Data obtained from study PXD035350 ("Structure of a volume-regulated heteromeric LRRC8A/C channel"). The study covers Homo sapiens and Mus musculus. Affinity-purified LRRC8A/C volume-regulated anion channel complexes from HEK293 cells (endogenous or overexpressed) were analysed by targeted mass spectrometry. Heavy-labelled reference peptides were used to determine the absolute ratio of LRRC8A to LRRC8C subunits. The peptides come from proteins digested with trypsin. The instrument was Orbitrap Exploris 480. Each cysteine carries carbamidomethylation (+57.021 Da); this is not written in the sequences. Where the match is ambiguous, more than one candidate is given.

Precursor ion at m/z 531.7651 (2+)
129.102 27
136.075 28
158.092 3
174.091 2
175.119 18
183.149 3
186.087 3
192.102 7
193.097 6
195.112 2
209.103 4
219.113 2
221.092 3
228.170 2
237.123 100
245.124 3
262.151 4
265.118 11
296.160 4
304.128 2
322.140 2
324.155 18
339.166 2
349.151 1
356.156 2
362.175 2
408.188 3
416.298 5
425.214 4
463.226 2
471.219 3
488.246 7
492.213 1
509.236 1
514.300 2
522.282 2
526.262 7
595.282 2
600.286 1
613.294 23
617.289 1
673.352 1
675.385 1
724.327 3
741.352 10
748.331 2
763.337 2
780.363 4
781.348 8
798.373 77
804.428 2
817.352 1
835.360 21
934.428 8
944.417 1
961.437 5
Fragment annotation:
175.119,y1 +R
488.246,y4 +PSE
617.289,y5 +E
748.331,y6 +M
835.360,y7 +S
934.428,y8 +V
228.170,b2 +KV
158.092,y1-NH3
471.219,y4-NH3
817.352,y7-H2O
741.352,b7-H2O
Proposed peptide: KVSMEPSER
Estimated confidence: almost certain, 98%
Modifications: none
Matched intensity: 16%
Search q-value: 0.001
Residues whose order the peaks leave open: P6-E8
Probable co-eluting peptide: TYGQSTYSR (2+), giving y2 262.151, b2 265.118, b3 322.140, y3 425.214, y4 526.262, y5 613.294, y7 798.373, y8 961.437